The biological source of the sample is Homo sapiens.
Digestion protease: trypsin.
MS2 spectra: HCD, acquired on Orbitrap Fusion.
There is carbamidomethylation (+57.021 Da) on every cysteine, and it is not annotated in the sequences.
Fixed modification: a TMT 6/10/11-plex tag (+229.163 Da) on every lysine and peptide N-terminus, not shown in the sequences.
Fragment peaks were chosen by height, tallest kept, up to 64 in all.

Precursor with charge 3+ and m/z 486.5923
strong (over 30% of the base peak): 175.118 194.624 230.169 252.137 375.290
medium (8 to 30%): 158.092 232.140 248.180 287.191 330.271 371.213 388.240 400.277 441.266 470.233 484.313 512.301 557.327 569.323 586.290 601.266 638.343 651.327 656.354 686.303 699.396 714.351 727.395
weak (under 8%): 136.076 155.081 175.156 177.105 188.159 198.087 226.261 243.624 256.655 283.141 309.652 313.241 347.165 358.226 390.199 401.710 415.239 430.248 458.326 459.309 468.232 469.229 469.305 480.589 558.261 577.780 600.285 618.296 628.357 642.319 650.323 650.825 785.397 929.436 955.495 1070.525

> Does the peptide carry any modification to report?
No, none to report.

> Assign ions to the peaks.
m/z 175.118: y1
m/z 388.240: y3
m/z 194.624: y3^2+
m/z 252.137: y4^2+
m/z 618.296: y5
m/z 309.652: y5^2+
m/z 401.710: y7^2+
m/z 586.290: y12^2+
m/z 287.191: b1
m/z 441.266: b3
m/z 512.301: b4
m/z 569.323: b5
m/z 656.354: b6
m/z 727.395: b7
m/z 955.495: b9
m/z 1070.525: b10
m/z 642.319: b12^2+
m/z 158.092: y1-NH3
m/z 371.213: y3-NH3
m/z 243.624: y4-NH3^2+
m/z 600.285: y5-H2O
m/z 601.266: y5-NH3
m/z 714.351: y6-NH3
m/z 785.397: y7-NH3
m/z 929.436: y9-NH3
m/z 577.780: y12-NH3^2+
m/z 638.343: b6-H2O
m/z 628.357: a6
m/z 699.396: a7
m/z 480.589: precursor-H2O^3+
m/z 155.081: PG internal
m/z 283.141: PGAG internal
m/z 230.169: tag ion

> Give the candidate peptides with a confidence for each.
GPGAGSALDDGRR (prob. 99%)

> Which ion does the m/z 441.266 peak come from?
It is b3 at m/z 441.266: the first 3 residues (GPG), charge 1+.

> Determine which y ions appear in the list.
y1, y3, y4, y5, y7 and y12.